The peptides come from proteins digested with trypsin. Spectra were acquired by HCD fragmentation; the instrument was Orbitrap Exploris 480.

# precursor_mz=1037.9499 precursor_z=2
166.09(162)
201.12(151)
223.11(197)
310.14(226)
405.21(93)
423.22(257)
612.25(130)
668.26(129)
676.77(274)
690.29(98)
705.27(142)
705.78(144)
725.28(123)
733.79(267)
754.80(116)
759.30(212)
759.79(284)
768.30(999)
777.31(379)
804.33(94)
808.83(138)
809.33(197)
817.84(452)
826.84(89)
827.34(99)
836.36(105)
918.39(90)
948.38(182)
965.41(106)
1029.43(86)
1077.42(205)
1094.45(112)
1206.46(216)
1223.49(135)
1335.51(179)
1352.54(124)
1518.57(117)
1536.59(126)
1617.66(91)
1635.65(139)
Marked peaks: 166.09 is y1 +F, 223.11 is y2 +G, 310.14 is y3 +S, 423.22 is y4 +L, 836.36 is b7, 965.41 is b8 +E, 1094.45 is b9 +E, 1223.49 is b10 +E, 612.25 is b10²⁺, 1352.54 is b11 +E, 676.77 is b11²⁺, 705.27 is b12²⁺ +G, 733.79 is b13²⁺ +G, 777.31 is b14²⁺ +S, 826.84 is b15²⁺ +V, 405.21 is y4-H2O, 690.29 is b6-NH3, 948.38 is b8-NH3, 1077.42 is b9-NH3, 1206.46 is b10-NH3, 1335.51 is b11-NH3, 668.26 is b11-NH3²⁺, 725.28 is b13-NH3²⁺, 1536.59 is b14-NH3, 768.30 is b14-H2O²⁺, 1635.65 is b15-NH3, 817.84 is b15-H2O²⁺, 918.39 is b17-NH3²⁺, 1029.43 is precursor-NH3²⁺, 201.12 is LS internal, 705.78 is b12²⁺ iso1, 827.34 is b15²⁺ iso1
First choice: QGQHQQEEEEEGGSVLSGF (confidence 99%)
Precursor mass error: -1.1 ppm
Intensity explained: 83%
Bonds covered: 12 of 18
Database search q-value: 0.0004
Peptide ends: one end was not made by the enzyme